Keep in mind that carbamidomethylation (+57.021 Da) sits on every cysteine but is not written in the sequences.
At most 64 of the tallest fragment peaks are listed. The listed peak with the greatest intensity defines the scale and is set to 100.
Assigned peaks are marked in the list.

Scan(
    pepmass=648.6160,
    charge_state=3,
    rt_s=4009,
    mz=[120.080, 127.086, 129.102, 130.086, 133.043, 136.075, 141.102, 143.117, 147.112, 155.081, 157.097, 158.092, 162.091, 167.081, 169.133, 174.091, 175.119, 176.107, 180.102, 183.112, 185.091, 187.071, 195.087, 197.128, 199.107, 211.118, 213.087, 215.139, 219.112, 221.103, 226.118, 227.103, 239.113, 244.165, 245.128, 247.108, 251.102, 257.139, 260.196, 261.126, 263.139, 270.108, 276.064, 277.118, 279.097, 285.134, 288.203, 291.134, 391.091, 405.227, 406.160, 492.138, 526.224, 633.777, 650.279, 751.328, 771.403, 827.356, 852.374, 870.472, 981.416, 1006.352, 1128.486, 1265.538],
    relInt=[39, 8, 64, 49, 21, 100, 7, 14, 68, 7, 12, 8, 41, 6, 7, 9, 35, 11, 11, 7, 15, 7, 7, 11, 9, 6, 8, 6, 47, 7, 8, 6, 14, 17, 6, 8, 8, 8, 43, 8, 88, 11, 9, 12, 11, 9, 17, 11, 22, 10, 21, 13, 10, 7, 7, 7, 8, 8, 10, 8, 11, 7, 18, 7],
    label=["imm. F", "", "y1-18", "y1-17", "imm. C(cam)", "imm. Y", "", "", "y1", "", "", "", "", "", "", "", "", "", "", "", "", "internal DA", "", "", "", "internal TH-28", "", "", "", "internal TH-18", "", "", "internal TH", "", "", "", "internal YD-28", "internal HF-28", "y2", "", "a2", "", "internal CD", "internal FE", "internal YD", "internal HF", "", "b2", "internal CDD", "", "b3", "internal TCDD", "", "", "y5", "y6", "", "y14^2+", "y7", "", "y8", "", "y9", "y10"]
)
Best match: (+26.02)-TYDATTHFETTCDDIK
Confidence in the match: 0.90
Could also be: none in contention
Modified residues: an acetaldehyde adduct on the N-terminus; Theoretical neutral mass: 1942.8255 Da; Precursor error: +0.4 ppm; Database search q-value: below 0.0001; Protein match: Rab GDP dissociation inhibitor beta (GDI2, P50395); Precursor neutral mass: 1942.826 Da

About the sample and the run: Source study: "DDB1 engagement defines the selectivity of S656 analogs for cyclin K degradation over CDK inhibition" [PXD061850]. organism=Homo sapiens. Recorded for this sample: strain: OCI-AML5; material: cells. The sample was digested using trypsin. Instrument: Q Exactive HF (fragmentation by HCD).